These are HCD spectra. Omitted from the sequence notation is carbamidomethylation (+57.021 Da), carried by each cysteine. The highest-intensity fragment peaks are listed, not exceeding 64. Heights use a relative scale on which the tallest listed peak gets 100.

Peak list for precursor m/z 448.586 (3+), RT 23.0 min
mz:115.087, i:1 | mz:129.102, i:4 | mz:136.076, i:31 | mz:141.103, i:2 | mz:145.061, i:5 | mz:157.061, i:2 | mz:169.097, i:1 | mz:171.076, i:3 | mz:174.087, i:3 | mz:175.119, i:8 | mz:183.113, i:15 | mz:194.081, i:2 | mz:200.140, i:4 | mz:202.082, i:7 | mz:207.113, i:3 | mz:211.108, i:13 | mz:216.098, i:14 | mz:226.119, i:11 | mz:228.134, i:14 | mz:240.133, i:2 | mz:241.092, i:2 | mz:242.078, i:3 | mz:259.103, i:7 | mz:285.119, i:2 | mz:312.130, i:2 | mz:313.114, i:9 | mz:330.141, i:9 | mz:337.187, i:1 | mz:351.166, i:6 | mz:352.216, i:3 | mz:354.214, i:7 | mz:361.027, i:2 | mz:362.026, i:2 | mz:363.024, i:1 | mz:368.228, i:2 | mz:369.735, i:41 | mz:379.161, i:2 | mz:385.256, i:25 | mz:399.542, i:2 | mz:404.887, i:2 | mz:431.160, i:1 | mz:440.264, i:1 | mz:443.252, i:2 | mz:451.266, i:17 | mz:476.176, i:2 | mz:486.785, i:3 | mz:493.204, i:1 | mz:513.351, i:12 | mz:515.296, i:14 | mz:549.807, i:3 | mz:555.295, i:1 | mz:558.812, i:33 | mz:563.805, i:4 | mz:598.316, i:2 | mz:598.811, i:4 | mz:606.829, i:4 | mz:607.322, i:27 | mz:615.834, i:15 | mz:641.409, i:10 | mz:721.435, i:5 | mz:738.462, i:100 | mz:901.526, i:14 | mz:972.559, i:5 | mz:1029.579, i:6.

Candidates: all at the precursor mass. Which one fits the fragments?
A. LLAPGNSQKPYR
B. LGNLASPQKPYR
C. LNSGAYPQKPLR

LNSGAYPQKPLR, candidate C. b and y ions that find a matching peak: 2 for A, 2 for B and 15 for C.

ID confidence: near certain, 99%
Fragment ions: 136.076 -> immonium Y | 145.061 -> int(SG) | 174.087 -> int(NS-CO) | 175.119 -> y1 | 200.140 -> a2 | 202.082 -> int(NS) | 211.108 -> b2-NH3 | 216.098 -> int(SGA) | 226.119 -> int(PQ) | 228.134 -> b2 | 241.092 -> int(NSG-H2O) | 259.103 -> int(NSG) | 330.141 -> int(NSGA) | 354.214 -> int(PQK) | 368.228 -> y3-NH3 | 369.735 -> y6++ | 379.161 -> int(SGAY) | 385.256 -> y3 | 451.266 -> y7++ | 486.785 -> y8++ | 513.351 -> y4 | 515.296 -> y9++ | 549.807 -> y10-H2O++ | 558.812 -> y10++ | 606.829 -> y11-H2O++ | 607.322 -> y11-NH3++ | 615.834 -> y11++ | 641.409 -> y5 | 721.435 -> y6-NH3 | 738.462 -> y6 | 901.526 -> y7 | 972.559 -> y8 | 1029.579 -> y9